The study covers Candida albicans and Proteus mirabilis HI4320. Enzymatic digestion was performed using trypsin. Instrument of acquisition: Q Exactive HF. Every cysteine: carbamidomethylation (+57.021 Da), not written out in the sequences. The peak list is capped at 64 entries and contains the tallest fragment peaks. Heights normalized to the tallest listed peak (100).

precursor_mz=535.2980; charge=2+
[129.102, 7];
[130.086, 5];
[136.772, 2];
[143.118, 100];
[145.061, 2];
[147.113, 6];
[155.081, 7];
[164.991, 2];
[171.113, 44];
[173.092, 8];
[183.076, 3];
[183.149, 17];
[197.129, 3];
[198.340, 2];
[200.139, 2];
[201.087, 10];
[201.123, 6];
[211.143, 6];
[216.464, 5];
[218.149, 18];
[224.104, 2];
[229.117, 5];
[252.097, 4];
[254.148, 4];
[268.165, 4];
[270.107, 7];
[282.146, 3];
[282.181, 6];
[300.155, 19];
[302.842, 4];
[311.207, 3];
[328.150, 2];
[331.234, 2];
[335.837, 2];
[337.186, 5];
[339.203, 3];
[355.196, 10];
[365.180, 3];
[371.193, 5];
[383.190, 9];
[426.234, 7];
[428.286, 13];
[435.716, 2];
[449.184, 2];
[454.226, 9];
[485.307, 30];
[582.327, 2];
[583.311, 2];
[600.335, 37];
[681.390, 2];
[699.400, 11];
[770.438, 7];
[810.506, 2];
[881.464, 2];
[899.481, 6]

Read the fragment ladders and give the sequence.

The precursor m/z of 535.2980 at charge 2+ translates to a neutral mass of 1068.581 Da.

y series, read from the C-terminus, starting from water plus a proton (19.018):
y1 147.113: +128.095 = K
y2 218.149: +71.036 = A
y3 331.234: +113.085 = L/I
y4 428.286: +97.052 = P
y5 485.307: +57.021 = G
y6 600.335: +115.028 = tentatively D
y7 699.400: +99.065 = V
y8 770.438: +71.038 = A
y9 899.481: +129.043 = E
Step from the final y ion to the whole peptide (MH+): 170.11 = perhaps A + V, or G + L/I (order unknown)

Here is the b series, read from the N-terminus and starting from a proton (1.007):
b2 171.113: +170.106 = perhaps A + V, or G + L/I (order unknown)
b3 300.155: +129.042 = E
b4 371.193: +71.038 = A

These steps get as far as [170.106]EAV[115.028]GPLAK, leaving the gaps open. I and L are not distinguished.

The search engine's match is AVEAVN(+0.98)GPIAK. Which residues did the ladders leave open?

170.106: AV, 170.106 by calculation
115.028: N(+0.98), 115.027 by calculation
Peptide mass: 1068.582 Da (calculated).

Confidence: 0.99
What each peak is: y1-H2O at 129.102; y1-NH3 at 130.086; a2 at 143.118; y1 at 147.113; GP internal at 155.081; b2 at 171.113; EA-CO internal at 173.092; EA-H2O internal at 183.076; PI-CO internal at 183.149; y2-H2O at 200.139; EA internal at 201.087; y2-NH3 at 201.123; PI internal at 211.143; y2 at 218.149; VE internal at 229.117; GPI internal at 268.165; N(+0.98)GP internal at 270.107; b3-H2O at 282.146; PIA internal at 282.181; b3 at 300.155; y3 at 331.234; GPIA internal at 339.203; b4 at 371.193; N(+0.98)GPI internal at 383.190; y4 at 428.286; y5 at 485.307; y6-NH3 at 583.311; y6 at 600.335; y7 at 699.400; y8 at 770.438; y9-H2O at 881.464; y9 at 899.481